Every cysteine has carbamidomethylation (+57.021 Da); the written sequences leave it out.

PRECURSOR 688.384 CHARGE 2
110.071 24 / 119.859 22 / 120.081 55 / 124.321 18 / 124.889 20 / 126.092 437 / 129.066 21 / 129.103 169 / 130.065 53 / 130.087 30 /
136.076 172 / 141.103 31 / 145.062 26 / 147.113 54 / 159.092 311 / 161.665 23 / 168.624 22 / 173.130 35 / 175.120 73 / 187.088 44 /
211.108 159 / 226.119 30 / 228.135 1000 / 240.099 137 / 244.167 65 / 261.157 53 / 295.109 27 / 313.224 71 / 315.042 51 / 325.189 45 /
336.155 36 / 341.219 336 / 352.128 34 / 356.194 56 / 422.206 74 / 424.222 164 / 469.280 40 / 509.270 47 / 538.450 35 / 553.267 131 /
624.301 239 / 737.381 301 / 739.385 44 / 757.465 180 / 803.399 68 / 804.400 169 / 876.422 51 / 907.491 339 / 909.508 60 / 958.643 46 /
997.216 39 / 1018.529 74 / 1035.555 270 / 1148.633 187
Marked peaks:
ion	m/z
y1-H2O	129.103
y1-NH3	130.087
Imm-Y	136.076
y1	147.113
b2-NH3	211.108
b2	228.135
y2	261.157
a3	313.224
b3	341.219
y3	424.222
b4	469.280
b5-NH3	509.270
y4	553.267
y5	624.301
y6	737.381
y8	907.491
y9-NH3	1018.529
y9	1035.555
y10	1148.633
Proposed peptide: [Acetyl]-GKIQGIIAEYNK (prob. 0.98)
Modifications: acetylation on the N-terminus
Formula: C62H102N16O19
Explained intensity: 61%
Bonds covered: 9 of 11
Protein match: TBC1 domain family member 9 (TBC1D9, Q6ZT07)
Location: 117-128
Precursor neutral mass: 1374.753 Da
Order taken from the database: G1-K2, G5-I6

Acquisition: Taxon: Homo sapiens. The protease used was trypsin. Precursors were fragmented using HCD.